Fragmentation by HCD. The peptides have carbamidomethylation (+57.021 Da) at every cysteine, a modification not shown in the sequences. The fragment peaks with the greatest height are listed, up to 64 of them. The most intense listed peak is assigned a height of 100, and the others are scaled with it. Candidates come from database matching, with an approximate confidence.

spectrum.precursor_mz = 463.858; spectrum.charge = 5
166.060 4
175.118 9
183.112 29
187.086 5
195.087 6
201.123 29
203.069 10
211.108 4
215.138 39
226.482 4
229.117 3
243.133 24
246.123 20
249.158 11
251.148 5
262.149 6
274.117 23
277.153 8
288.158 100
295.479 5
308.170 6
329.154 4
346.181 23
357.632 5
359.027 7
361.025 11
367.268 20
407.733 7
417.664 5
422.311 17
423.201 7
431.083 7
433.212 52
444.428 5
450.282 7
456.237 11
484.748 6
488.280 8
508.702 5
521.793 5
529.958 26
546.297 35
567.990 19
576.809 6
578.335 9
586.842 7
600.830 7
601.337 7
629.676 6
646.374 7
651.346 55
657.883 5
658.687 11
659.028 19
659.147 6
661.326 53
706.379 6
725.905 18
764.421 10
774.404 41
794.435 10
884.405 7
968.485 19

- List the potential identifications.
  LEVSWLHGLKALGHLDLSGNR, probability 0.99

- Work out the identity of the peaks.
  m/z 175.118: y(1)
m/z 183.112: int LS-H2O
m/z 195.087: int HG
m/z 201.123: int LS
m/z 211.108: int EV-H2O
m/z 215.138: a(2)
m/z 229.117: int EV
m/z 243.133: b(2)
m/z 246.123: int SW-CO
m/z 251.148: int LH
m/z 274.117: int SW
m/z 308.170: int LHG
m/z 329.154: y(3)-NH3
m/z 346.181: y(3)
m/z 433.212: y(4)
m/z 456.237: y(8)(2+)
m/z 484.748: y(9)(2+)
m/z 529.958: y(15)(3+)
m/z 546.297: y(5)
m/z 576.809: y(11)(2+)
m/z 629.676: y(17)(3+)
m/z 658.687: y(18)(3+)
m/z 661.326: y(6)
m/z 725.905: y(14)(2+)
m/z 774.404: y(7)
m/z 794.435: y(15)(2+)
m/z 968.485: y(9)

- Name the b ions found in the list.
  b2.

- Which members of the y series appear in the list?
  y1, y3, y4, y5, y6, y7, y8, y9, y11, y14, y15, y17 and y18.

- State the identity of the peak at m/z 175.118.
  m/z 175.118 corresponds to y(1), i.e. the last residue (R), charge 1+.